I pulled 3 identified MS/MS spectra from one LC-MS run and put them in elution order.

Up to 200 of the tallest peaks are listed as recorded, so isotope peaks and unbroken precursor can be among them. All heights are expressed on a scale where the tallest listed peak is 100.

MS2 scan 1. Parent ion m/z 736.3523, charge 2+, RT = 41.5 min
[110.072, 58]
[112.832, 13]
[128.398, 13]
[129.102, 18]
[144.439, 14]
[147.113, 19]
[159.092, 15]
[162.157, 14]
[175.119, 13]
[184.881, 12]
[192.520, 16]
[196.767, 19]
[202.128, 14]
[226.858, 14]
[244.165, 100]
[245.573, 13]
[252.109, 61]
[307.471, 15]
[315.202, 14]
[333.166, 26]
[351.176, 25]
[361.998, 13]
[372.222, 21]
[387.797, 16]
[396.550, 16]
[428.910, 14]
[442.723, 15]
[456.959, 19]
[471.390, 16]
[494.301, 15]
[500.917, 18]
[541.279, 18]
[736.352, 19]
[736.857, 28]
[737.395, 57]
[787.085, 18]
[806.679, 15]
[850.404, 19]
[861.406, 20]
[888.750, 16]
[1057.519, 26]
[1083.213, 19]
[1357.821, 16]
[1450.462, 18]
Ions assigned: 110.072 (imm H) | 129.102 (y1-H2O) | 147.113 (y1) | 159.092 (imm W) | 244.165 (y2) | 252.109 (b2) | 315.202 (y3) | 333.166 (b3-H2O) | 351.176 (b3) | 372.222 (y4) | 541.279 (y5-NH3) | 736.352 (prec^2) | 736.857 (prec^2 13C) | 850.404 (b8-CH4SO) | 861.406 (y8)
Match: HNVM(+15.99)ISSEWGAPK - confident, 99%
Precursor mass error: -1.7 ppm
Cleavages seen: 7 of 12
Source protein: Methanethiol oxidase (selenbp1, A0A8C4DN00)
Protein's organism: Dicentrarchus labrax

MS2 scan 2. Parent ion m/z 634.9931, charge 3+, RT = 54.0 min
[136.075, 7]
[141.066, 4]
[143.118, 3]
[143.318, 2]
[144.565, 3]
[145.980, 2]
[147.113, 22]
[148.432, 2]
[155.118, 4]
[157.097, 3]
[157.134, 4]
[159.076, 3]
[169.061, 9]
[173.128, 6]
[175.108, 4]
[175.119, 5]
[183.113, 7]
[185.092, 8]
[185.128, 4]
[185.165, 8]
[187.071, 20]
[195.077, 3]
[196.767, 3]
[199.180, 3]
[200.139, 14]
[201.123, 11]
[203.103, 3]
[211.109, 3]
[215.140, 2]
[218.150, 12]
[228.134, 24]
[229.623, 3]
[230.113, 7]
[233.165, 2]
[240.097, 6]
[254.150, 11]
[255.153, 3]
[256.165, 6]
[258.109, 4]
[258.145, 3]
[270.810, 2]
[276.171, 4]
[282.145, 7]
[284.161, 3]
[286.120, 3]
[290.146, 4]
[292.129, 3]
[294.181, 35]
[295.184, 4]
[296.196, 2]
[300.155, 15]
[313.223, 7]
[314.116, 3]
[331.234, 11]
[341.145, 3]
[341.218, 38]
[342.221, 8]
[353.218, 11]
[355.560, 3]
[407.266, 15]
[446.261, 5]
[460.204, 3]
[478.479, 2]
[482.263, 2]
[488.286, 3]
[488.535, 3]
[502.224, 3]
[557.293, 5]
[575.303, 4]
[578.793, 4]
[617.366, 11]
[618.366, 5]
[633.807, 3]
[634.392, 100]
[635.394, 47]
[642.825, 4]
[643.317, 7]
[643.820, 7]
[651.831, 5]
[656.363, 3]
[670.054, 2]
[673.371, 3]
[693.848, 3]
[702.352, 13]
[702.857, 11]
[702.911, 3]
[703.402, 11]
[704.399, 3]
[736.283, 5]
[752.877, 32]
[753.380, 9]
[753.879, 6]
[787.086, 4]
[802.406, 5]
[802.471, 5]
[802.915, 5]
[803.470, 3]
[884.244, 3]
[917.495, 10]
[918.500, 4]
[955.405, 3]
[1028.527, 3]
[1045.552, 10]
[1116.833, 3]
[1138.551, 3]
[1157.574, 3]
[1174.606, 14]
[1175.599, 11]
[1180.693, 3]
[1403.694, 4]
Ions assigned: 147.113 (y1) | 157.134 (internal-IA-CO) | 159.076 (a2) | 169.061 (b2-H2O) | 175.108 (internal-TT-CO) | 185.092 (internal-TT-H2O) | 185.128 (internal-IA) | 187.071 (b2) | 200.139 (y2-H2O) | 201.123 (y2-NH3) | 203.103 (internal-TT) | 218.150 (y2) | 230.113 (internal-TQ) | 240.097 (internal-QE-H2O) | 258.109 (internal-QE) | 258.145 (internal-KE) | 282.145 (b3-H2O) | 300.155 (b3) | 313.223 (y3-H2O) | 331.234 (y3) | 446.261 (y4) | 460.204 (internal-TTQE) | 482.263 (b5-H2O) | 557.293 (y5-H2O) | 575.303 (y5) | 578.793 (y10-H2O^2) | 642.825 (y11-H2O^2) | 643.317 (y11-NH3^2) | 643.820 (y11-NH3^2 13C) | 651.831 (y11^2) | 702.352 (y12^2) | 702.857 (y12^2 13C) | 703.402 (y6) | 704.399 (y6 13C) | 752.877 (y13^2) | 753.380 (y13^2 13C) | 753.879 (y13^2 13C2) | 802.406 (y14^2) | 802.471 (y7) | 803.470 (y7 13C) | 917.495 (y8) | 918.500 (y8 13C) | 1028.527 (y9-NH3) | 1045.552 (y9) | 1157.574 (y10-NH3) | 1403.694 (y12)
Match: EGIVTTQEQDVKEDIAK - confident, 99%
Precursor mass error: -0.4 ppm
Cleavages seen: 14 of 16
Source protein: Heat shock protein 75 kDa, mitochondrial (trap1, A0A8P4GB56)
Protein's organism: Dicentrarchus labrax

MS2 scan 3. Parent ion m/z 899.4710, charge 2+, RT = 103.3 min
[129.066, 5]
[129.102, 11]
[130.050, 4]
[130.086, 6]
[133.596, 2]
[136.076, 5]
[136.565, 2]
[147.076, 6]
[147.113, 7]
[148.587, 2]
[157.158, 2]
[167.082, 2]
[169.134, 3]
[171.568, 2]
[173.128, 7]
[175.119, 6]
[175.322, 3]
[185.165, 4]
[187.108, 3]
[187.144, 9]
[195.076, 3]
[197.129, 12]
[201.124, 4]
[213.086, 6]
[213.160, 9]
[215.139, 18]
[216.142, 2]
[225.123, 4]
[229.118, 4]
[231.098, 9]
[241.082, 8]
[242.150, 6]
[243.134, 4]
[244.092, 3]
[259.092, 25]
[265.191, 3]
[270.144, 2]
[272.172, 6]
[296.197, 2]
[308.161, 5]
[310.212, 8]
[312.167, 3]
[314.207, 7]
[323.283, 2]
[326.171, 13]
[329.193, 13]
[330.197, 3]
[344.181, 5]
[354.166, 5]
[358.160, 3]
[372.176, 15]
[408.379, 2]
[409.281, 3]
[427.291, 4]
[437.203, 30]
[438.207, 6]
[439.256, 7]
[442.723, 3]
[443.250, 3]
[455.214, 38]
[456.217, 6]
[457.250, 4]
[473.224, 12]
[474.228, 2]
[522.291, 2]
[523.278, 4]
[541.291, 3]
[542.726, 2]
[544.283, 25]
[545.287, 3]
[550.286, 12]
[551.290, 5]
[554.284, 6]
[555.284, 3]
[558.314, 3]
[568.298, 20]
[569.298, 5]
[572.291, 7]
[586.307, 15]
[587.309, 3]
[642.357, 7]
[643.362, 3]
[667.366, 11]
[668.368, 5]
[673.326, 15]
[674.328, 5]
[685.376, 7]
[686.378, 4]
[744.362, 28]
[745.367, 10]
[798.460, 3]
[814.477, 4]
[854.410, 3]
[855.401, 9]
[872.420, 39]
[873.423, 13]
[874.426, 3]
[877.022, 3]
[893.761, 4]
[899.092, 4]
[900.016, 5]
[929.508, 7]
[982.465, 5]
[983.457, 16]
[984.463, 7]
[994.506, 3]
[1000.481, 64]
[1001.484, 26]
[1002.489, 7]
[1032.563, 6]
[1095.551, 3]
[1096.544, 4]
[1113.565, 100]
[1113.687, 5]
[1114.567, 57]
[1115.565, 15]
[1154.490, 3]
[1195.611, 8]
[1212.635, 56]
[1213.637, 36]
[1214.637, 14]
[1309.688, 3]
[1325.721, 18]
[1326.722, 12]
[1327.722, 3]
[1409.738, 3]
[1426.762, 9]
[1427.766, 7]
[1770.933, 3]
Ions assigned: 175.119 (y1) | 185.165 (internal-LV-CO) | 187.144 (internal-LT-CO) | 197.129 (internal-LT-H2O) | 213.160 (internal-LV) | 215.139 (internal-LT) | 216.142 (internal-LT 13C) | 225.123 (internal-EL-H2O) | 231.098 (a2) | 241.082 (b2-H2O) | 242.150 (internal-LQ) | 243.134 (internal-EL) | 259.092 (b2) | 272.172 (y2) | 296.197 (internal-TLV-H2O) | 312.167 (y3-NH3) | 314.207 (internal-TLV) | 329.193 (y3) | 330.197 (y3 13C) | 344.181 (a3) | 354.166 (b3-H2O) | 372.176 (b3) | 427.291 (internal-LTLV) | 455.214 (b4-H2O) | 456.217 (b4-H2O 13C) | 457.250 (y4) | 473.224 (b4) | 474.228 (b4 13C) | 544.283 (y5) | 545.287 (y5 13C) | 558.314 (a5) | 568.298 (b5-H2O) | 569.298 (b5-H2O 13C) | 586.307 (b5) | 587.309 (b5 13C) | 667.366 (b6-H2O) | 668.368 (b6-H2O 13C) | 673.326 (y6) | 674.328 (y6 13C) | 685.376 (b6) | 686.378 (b6 13C) | 744.362 (y7) | 745.367 (y7 13C) | 798.460 (b7) | 854.410 (y8-H2O) | 855.401 (y8-NH3) | 872.420 (y8) | 873.423 (y8 13C) | 874.426 (y8 13C2) | 982.465 (y9-H2O) | 983.457 (y9-NH3) | 984.463 (y9-NH3 13C) | 1000.481 (y9) | 1001.484 (y9 13C) | 1002.489 (y9 13C2) | 1095.551 (y10-H2O) | 1096.544 (y10-NH3) | 1113.565 (y10) | 1114.567 (y10 13C) | 1115.565 (y10 13C2) | 1195.611 (y11-NH3) | 1212.635 (y11) | 1213.637 (y11 13C) | 1214.637 (y11 13C2) | 1325.721 (y12) | 1326.722 (y12 13C) | 1327.722 (y12 13C2) | 1409.738 (y13-NH3) | 1426.762 (y13) | 1427.766 (y13 13C)
Match: EELTLVLQQAESQGPR - confident, 99%
Precursor mass error: +0.3 ppm
Cleavages seen: 14 of 15

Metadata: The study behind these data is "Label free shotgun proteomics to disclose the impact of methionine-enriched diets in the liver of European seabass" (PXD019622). The sample originates from Dicentrarchus labrax. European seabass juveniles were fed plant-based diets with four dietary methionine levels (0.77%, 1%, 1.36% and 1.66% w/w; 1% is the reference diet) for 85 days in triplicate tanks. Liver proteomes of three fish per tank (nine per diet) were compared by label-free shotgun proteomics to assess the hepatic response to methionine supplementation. Sample conditions: material: liver; time: 85 days of feeding. enzyme=trypsin. What were the spectra measured on? Q Exactive.